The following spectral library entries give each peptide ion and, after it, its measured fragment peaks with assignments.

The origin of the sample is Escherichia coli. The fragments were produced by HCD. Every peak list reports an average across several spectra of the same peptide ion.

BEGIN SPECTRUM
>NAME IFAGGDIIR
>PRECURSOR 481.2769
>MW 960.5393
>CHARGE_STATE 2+
MZ,Rel. Int.,assignment
69.070,4,
70.065,10,
72.081,6,
74.060,1,
75.056,6,
84.045,3,
84.081,4,
86.097,100,imm L/I
101.071,2,int(AG-CO)
102.055,1,
110.071,2,
112.087,2,imm R-NH3
115.087,1,
116.071,2,
120.081,58,imm F
129.066,5,int(AG)
129.102,4,
130.086,1,
136.076,3,
141.066,2,
147.113,2,
152.034,3,
156.113,2,
158.092,4,y1-NH3
159.092,4,
169.061,5,
169.133,2,
173.128,8,
175.119,19,y1
183.113,1,
183.149,1,
186.087,8,int(AGG)
191.118,5,int(FA-CO)
197.128,2,
199.180,3,int(II-CO)
201.123,4,
219.113,3,int(FA)
227.175,1,int(II)
230.077,2,int(GGD)
233.164,28,a2
257.124,3,
261.159,7,b2
271.176,4,y2-NH3
288.203,2,y2
301.114,7,int(AGGD)
315.166,2,
343.161,2,int(GGDI)
354.213,2,
371.240,5,
386.203,3,
401.286,10,y3
414.197,3,
533.301,1,
534.306,2,
557.314,3,
573.336,2,y5
630.356,9,y6
701.393,20,y7
704.386,2,
760.470,2,
775.424,2,
848.461,3,y8
END SPECTRUM
Conf.: 0.99